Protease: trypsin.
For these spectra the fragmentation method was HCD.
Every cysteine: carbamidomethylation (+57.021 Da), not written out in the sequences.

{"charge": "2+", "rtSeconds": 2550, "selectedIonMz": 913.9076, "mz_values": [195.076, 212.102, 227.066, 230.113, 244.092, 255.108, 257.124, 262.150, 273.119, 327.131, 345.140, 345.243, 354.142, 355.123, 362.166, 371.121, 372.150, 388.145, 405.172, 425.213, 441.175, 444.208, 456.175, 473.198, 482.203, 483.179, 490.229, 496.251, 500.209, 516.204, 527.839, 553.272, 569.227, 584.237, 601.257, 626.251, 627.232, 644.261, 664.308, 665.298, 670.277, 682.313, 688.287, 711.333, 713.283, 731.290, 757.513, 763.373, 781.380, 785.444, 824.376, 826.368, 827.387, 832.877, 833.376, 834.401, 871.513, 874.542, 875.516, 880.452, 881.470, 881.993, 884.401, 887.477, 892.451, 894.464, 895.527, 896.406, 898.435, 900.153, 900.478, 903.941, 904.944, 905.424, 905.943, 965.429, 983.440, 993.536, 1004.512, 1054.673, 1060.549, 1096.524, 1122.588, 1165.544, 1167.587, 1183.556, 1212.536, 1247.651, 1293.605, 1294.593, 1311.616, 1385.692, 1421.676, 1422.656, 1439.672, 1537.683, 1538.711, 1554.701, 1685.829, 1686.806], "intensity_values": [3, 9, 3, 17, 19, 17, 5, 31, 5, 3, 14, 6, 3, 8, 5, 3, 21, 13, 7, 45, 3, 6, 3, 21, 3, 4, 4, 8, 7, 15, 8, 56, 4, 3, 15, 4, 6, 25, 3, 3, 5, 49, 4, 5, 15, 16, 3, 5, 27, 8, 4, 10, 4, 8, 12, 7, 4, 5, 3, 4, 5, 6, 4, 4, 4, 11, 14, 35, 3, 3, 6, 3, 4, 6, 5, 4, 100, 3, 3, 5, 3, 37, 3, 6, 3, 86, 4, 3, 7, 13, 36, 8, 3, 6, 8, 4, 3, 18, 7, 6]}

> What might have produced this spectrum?
[+43.0058]-TQDQQSLSDVEGAYSR
Estimated confidence: 99%
Runners-up: none in contention

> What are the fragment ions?
244.092 [int(QD)], 255.108 [b2-H2O], 257.124 [int(QQ)], 262.150 [y2], 273.119 [b2], 371.121 [b3-NH3], 372.150 [int(QDQ)], 388.145 [b3], 425.213 [y3], 496.251 [y4], 500.209 [int(QDQQ)], 516.204 [b4], 553.272 [y5], 626.251 [b5-H2O], 627.232 [b5-NH3], 644.261 [b5], 664.308 [y6-H2O], 682.313 [y6], 711.333 [y13-H2O^2], 713.283 [b6-H2O], 731.290 [b6], 763.373 [y7-H2O], 781.380 [y7], 826.368 [b7-H2O], 832.877 [y15-H2O^2], 833.376 [y15-NH3^2], 896.406 [y8], 965.429 [y9-H2O], 983.440 [y9], 1096.524 [y10], 1165.544 [y11-H2O], 1183.556 [y11], 1293.605 [y12-H2O], 1294.593 [y12-NH3], 1311.616 [y12], 1422.656 [y13-NH3], 1439.672 [y13], 1537.683 [y14-NH3], 1554.701 [y14]

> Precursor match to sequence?
Theory gives m/z 913.9112; the error is then -3.9 ppm.

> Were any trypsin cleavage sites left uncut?
It has none.

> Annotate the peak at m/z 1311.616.
m/z 1311.616 is labelled y12, which refers to the last 12 residues (QSLSDVEGAYSR), charge 1+.

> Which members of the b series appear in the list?
b2, b3, b4, b5 and b6.